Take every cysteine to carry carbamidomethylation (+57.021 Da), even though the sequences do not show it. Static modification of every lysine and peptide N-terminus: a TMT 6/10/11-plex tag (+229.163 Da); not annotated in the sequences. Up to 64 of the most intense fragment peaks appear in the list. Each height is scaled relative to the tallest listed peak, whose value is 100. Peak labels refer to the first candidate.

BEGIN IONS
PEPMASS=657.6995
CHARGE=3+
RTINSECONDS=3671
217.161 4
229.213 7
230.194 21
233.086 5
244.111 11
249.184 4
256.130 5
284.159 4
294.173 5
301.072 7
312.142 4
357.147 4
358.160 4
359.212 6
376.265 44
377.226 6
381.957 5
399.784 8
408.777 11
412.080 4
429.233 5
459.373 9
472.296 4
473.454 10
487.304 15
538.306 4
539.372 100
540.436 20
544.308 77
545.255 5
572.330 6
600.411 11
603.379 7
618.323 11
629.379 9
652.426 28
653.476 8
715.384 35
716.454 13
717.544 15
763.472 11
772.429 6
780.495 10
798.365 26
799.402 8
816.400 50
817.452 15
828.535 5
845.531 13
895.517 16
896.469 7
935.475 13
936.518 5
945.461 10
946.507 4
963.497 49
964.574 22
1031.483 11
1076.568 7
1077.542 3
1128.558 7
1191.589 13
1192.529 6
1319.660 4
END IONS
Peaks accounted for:
- b(5), 816.400
- b(6), 963.497
- y(1), 376.265
- b(4), 715.384
- y(3), 652.426
- y(5), 895.517
- b(8), 1191.589
- y(4)-NH3, 763.472
- y(4), 780.495
- b(6)-H2O, 945.461
- b(5)-NH3, 799.402
- b(7), 1076.568
- b(1), 359.212
- b(9), 1319.660
- b(6)-NH3, 946.507
Sequence: EQLDTFIDQLYK - 99%
Share of listed intensity explained: 33%
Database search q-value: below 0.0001
Protein: Protein-lysine N-trimethyltransferase SMYD5 (Smyd5, Q3TYX3)
Precursor neutral mass: 1970.077 Da
Residues the ladder does not order: Q2-D4, L10-Y11

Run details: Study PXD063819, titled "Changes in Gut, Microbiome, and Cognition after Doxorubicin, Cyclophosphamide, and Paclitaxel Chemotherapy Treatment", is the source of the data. Species: Mus musculus. Mice were treated with chemotherapy (doxorubicin, cyclophosphamide and paclitaxel) to relate intestinal inflammation, gut microbiome changes and cognitive changes. Proteins were quantified in one TMT multiplex combining treated and control samples, split into basic-pH super-fractions. The sample was digested using trypsin. The peptides were measured on Orbitrap Eclipse.